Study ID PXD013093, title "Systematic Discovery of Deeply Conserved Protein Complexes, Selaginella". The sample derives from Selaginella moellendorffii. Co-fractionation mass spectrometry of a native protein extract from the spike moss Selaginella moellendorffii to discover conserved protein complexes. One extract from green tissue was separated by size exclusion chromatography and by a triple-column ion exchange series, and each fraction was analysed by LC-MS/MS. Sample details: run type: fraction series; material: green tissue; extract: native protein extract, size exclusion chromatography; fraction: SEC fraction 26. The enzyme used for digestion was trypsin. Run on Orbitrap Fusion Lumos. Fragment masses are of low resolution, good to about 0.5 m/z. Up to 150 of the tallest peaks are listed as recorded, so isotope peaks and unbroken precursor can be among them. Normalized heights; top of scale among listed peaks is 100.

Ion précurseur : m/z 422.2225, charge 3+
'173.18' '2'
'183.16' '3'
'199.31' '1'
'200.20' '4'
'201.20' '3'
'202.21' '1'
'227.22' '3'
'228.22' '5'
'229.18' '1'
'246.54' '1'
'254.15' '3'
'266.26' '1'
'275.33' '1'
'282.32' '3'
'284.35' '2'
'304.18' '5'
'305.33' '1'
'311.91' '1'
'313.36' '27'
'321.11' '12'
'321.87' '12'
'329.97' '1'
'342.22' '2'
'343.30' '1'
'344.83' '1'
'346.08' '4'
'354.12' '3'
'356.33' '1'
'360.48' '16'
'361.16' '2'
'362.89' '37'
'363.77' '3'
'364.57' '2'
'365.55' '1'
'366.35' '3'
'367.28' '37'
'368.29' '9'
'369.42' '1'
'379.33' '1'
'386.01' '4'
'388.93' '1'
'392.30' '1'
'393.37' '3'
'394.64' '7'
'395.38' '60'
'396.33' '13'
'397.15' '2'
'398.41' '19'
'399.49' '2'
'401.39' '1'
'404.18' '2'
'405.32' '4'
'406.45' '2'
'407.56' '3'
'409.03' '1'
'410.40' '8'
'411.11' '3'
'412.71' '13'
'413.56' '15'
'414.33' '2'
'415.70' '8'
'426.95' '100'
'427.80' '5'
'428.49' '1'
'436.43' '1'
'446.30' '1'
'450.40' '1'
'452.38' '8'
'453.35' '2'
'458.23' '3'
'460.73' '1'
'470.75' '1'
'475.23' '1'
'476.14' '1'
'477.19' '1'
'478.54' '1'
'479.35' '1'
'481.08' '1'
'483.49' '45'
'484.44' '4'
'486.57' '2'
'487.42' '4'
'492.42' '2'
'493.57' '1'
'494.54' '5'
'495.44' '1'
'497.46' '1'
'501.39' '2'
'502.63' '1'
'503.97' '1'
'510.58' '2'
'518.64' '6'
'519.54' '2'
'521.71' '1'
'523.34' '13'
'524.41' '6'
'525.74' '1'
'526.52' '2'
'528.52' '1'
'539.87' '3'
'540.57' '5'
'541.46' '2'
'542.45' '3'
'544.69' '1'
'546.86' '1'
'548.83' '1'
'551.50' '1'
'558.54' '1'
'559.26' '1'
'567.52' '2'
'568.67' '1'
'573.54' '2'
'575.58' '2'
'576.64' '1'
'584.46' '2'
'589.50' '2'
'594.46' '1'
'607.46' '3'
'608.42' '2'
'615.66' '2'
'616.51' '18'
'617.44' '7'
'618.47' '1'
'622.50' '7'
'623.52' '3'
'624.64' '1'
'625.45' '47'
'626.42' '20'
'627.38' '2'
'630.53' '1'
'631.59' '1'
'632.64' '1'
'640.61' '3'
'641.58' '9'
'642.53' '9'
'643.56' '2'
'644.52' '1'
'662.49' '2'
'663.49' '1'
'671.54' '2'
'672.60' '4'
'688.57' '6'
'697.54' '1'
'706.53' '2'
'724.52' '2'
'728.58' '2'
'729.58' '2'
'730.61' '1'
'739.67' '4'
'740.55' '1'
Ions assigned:
- 313.36: y5^2
- 321.11: b7^2
- 360.48: y10^3 or b8-H2O^2
- 362.89: y6^2
- 395.38: b4-H2O
- 396.33: b4-H2O isotope
- 398.41: y7^2
- 426.95: y8^2
- 483.49: y9^2
- 523.34: b6-H2O
- 524.41: b6-H2O isotope
- 625.45: y5
- 626.42: y5 isotope
Best hit: EGLLGAVPEDHK [99%]
PTMs: none
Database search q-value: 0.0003
Order not fixed by the main ion series: E1-L3, P8-K12